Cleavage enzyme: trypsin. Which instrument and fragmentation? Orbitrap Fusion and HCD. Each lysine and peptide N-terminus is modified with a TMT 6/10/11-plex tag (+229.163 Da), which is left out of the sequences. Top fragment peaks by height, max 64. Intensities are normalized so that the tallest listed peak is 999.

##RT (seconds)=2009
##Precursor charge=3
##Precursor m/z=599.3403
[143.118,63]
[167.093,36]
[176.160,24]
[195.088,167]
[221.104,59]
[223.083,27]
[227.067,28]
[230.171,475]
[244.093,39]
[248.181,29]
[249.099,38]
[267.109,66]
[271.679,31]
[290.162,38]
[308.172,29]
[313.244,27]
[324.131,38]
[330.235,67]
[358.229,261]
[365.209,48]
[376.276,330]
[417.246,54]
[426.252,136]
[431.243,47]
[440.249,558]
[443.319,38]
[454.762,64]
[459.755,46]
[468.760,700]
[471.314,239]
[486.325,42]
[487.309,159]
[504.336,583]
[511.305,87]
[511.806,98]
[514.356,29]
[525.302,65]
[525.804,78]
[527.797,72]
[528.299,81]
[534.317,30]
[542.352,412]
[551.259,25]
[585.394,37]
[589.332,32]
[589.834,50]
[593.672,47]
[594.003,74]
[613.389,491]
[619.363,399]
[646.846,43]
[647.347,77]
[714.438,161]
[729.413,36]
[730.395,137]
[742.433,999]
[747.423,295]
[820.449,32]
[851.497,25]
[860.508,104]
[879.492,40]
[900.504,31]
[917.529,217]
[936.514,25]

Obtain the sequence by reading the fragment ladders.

The uncharged mass of the precursor at m/z 599.3403 (3+) is 1794.999 Da.

y ladder (C-terminus first), start = water + proton (19.018):
y1 376.276: +357.258 = K(+229.16)
y2 504.336: +128.060 = Q
y3 619.363: +115.027 = D
y4 747.423: +128.060 = Q
y5 860.508: +113.085 = L/I
y6 917.529: +57.021 = G
Taking the last y ion from MH+ leaves 878.48 = a gap that this step does not resolve

b ladder as read from the N-terminus, with a proton (1.007) as the base:
b1 358.229: +357.222 = Q with the terminal +229.16
b2 471.314: +113.085 = L/I
b3 542.352: +71.038 = A
b4 613.389: +71.037 = A
b5 742.433: +129.044 = E
b6 879.492: +137.059 = H
b7 936.514: +57.022 = G

We match the spectrum to QLAAEHGLQDQK, calculated mass 1794.999 Da. The steps do not tell L from I, so the letters chosen there are not shown by the ladders.

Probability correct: 99%
Peaks accounted for:
742.433,b5
468.760,b7++
504.336,y2
440.249,b6++
613.389,b4
230.171,cleaved tag
542.352,b3
619.363,y3
376.276,y1
747.423,y4
358.229,b1
471.314,b2
917.529,y6
195.088,internal HG
714.438,a5
487.309,y2-NH3
730.395,y4-NH3
860.508,y5
528.299,y7++ isotope
525.804,b8++ isotope
594.003,parent-NH3+++ isotope
527.797,y7++
330.235,a1
267.109,internal EH
525.302,b8++
365.209,y4-H2O++
431.243,b6-H2O++
593.672,parent-NH3+++
459.755,b7-H2O++
646.846,b10++
486.325,y2-H2O
879.492,b6
244.093,internal QD
324.131,internal EHG
443.319,a2
249.099,internal EH-H2O
585.394,a4
167.093,internal HG-CO
729.413,y4-H2O
589.332,b9++
900.504,y6-NH3
308.172,internal HGL
514.356,a3
851.497,a6
936.514,b7